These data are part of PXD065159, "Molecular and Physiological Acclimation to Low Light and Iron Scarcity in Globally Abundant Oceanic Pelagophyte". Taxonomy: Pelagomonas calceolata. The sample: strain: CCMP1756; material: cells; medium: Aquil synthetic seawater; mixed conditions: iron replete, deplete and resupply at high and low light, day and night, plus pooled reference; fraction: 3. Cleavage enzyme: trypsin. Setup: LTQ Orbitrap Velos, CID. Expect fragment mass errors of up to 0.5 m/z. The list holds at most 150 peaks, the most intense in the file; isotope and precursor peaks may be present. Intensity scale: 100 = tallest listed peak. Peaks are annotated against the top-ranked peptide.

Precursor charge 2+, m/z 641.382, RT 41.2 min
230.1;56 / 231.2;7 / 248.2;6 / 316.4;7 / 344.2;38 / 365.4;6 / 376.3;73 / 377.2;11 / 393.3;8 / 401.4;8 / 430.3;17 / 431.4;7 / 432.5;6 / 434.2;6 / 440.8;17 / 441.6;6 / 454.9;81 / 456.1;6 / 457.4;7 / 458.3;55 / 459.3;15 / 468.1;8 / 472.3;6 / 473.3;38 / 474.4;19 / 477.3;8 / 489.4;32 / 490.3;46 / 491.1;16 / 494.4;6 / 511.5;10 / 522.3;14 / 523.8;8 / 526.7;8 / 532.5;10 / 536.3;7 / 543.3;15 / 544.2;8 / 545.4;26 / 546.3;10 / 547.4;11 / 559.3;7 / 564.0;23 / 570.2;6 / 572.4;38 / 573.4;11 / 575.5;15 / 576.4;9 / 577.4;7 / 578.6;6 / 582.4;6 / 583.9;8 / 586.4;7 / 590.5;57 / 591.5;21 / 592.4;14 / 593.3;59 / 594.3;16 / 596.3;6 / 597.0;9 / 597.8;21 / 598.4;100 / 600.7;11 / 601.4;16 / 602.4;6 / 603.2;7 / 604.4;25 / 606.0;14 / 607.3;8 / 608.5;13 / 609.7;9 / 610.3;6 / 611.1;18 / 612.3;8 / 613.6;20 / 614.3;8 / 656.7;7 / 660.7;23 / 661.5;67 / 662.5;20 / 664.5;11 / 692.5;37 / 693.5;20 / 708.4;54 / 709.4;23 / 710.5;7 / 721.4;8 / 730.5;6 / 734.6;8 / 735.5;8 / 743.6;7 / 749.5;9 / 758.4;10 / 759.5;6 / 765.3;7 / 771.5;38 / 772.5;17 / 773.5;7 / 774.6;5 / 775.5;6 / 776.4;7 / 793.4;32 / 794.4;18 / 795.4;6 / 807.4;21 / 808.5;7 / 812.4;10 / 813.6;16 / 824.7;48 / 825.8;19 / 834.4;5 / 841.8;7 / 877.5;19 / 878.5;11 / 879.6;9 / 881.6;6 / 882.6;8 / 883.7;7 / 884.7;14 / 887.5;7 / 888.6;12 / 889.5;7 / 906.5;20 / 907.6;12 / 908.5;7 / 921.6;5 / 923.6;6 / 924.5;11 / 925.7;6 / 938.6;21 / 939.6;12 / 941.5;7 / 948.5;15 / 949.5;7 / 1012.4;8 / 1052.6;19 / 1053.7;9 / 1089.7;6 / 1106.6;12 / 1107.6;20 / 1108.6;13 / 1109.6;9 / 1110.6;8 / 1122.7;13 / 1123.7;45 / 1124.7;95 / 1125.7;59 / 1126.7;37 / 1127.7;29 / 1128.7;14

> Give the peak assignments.
344.2 b1, 376.3 y1, 377.2 y1+i, 430.3 a2, 458.3 b2, 459.3 b2+i, 489.4 y2, 590.5 y3, 591.5 y3+i, 593.3 a3, 604.4 b3-NH3, 661.5 y4, 662.5 y4+i, 692.5 b4, 693.5 b4+i, 775.5 b5-H2O, 776.4 b5-NH3, 793.4 b5, 794.4 b5+i, 824.7 y5, 825.8 y5+i, 888.6 b6-H2O, 906.5 b6, 907.6 b6+i, 921.6 y6-NH3, 938.6 y6, 939.6 y6+i

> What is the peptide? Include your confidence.
[TMT6plex]-NNYATLK[TMT6plex] - very high

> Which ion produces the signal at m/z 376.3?
m/z 376.3 corresponds to y1, i.e. the last residue (K), charge 1+.